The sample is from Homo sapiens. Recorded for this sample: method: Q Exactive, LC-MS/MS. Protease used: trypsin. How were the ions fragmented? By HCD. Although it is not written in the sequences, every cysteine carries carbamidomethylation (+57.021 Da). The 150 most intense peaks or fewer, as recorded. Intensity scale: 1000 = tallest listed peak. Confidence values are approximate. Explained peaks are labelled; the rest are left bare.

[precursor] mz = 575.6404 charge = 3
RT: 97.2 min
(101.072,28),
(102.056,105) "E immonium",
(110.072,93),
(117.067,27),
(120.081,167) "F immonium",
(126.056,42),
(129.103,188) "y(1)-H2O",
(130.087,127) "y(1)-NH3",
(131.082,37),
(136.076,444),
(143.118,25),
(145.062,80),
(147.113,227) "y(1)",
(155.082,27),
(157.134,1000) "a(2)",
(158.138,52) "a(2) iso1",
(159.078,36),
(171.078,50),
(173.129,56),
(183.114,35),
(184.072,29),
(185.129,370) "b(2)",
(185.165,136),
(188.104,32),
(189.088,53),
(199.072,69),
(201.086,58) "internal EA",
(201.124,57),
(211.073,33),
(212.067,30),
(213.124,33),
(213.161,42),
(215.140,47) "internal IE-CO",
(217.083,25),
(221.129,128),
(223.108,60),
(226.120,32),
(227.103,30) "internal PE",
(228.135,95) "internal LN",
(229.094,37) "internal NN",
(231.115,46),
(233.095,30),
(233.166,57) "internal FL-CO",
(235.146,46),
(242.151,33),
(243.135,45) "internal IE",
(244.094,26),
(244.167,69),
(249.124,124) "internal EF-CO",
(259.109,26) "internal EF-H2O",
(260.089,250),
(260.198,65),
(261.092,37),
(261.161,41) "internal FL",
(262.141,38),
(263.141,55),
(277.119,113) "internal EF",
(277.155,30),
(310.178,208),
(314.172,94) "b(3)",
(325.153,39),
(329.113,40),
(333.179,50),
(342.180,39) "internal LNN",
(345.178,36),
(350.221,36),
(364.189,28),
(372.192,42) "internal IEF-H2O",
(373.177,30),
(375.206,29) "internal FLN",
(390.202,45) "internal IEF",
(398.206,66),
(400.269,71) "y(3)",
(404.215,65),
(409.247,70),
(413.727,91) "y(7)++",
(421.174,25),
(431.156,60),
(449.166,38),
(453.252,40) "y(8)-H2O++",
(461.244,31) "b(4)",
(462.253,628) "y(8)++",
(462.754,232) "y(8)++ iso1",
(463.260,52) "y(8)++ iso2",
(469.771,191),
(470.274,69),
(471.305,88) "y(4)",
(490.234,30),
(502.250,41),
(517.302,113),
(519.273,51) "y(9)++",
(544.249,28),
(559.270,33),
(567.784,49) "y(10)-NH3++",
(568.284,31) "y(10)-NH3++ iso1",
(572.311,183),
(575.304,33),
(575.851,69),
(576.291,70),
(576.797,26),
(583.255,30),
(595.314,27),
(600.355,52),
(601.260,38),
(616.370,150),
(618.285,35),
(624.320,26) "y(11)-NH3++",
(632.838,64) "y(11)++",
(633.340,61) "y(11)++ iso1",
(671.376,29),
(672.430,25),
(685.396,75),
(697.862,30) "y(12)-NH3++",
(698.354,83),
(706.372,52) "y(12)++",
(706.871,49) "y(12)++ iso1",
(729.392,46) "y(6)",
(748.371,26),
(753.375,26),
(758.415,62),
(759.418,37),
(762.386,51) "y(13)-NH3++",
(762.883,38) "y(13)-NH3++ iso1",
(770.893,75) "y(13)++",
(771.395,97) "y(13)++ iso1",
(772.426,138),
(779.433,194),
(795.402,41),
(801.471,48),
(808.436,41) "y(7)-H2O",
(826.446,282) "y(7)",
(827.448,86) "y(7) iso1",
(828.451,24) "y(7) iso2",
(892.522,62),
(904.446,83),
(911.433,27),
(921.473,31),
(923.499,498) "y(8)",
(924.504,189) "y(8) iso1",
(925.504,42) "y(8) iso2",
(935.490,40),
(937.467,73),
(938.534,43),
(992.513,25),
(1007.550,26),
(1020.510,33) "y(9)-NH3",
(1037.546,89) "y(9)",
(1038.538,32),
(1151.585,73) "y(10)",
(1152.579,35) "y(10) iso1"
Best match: AIEFLNNPPEEAPRK
Certainty: very strong
PTMs: none; Mass error: +5.8 ppm; Share of listed intensity explained: 53%; Bonds covered: 11 of 14; Source protein: La-related protein 7 (LARP7, Q4G0J3); Order not shown by the fragments: A1-I2, P13-R14